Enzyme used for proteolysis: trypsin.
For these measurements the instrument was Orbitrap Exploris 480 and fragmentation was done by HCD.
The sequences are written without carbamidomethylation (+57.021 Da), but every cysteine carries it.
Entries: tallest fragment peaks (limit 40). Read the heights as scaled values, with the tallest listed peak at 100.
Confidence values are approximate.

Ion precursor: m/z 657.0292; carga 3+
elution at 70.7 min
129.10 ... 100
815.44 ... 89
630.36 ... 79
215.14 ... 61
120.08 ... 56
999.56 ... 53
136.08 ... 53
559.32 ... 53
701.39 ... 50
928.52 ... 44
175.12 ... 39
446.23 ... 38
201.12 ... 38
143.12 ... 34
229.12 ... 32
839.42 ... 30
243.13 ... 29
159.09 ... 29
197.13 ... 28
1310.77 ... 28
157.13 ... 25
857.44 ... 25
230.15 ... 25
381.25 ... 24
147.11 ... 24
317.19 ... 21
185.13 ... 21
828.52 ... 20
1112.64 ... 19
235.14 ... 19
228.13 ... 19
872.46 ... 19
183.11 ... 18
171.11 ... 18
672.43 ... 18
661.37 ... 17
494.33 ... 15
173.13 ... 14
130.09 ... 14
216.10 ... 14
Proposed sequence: SIAEQTNLLALNAAIEAAR [tentative, 45%]; or EIASQTNLLALNAAIEAAR [tentative, 40%]
What each peak is (best match):
157.13 internal IA-CO
173.13 a2
175.12 y1
183.11 b2-H2O
185.13 internal IA
201.12 b2
215.14 internal IE-CO
216.10 internal TN
228.13 internal NL
243.13 internal IE
317.19 y3
446.23 y4
559.32 y5
630.36 y6
701.39 y7
815.44 y8
839.42 b8-H2O
857.44 b8
928.52 y9
999.56 y10
1112.64 y11